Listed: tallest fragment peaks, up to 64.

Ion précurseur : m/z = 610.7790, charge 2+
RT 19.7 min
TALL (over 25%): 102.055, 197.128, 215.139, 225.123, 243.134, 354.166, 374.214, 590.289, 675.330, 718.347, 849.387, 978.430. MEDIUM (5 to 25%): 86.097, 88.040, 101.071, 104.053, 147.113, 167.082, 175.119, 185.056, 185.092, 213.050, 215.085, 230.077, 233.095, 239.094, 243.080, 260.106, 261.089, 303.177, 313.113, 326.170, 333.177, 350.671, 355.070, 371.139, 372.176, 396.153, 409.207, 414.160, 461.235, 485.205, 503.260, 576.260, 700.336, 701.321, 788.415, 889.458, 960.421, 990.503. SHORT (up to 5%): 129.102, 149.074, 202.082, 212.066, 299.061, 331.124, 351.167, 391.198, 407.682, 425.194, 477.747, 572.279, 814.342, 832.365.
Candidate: ELEMQSEAQR 99%
PTMs: none; Precursor mass error: -5.6 ppm; Share of listed intensity explained: 71%; Cleavages seen: 8 of 9; Source protein: Nucleoside-binding protein (Pden_0528, A1AZE6); Residues: 59-68; Taxon: Paracoccus denitrificans; Order not shown by the fragments: E1-L2
Fragment ions: immonium L/I (86.097); immonium Q (101.071); a1 (102.055); immonium M (104.053); y1 (175.119); a2 (215.139); b2-H2O (225.123); int EM-CO (233.095); int EM-H2O (243.080); b2 (243.134); int MQ (260.106); int EM (261.089); y2 (303.177); y6-H2O(2+) (350.671); y6-NH3(2+) (351.167); b3-H2O (354.166); b3 (372.176); y3 (374.214); y7(2+) (425.194); b4-H2O (485.205); y4 (503.260); y5-H2O (572.279); y5 (590.289); y6-H2O (700.336); y6-NH3 (701.321); y6 (718.347); y7-NH3 (832.365); y7 (849.387); y8-H2O (960.421); y8 (978.430)
Another precursor seems to contribute: DNTTIVDGAGEK (2+), giving y1 (147.113); b2 (230.077); b3 (331.124); y3 (333.177); y5 (461.235); y6 (576.260); y7 (675.330); y8 (788.415); y9 (889.458); y10 (990.503)

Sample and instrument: Sample source (organism): Paracoccus denitrificans SD1. Digestion enzyme: trypsin. Instrument = Orbitrap Exploris 480; fragmentation = HCD.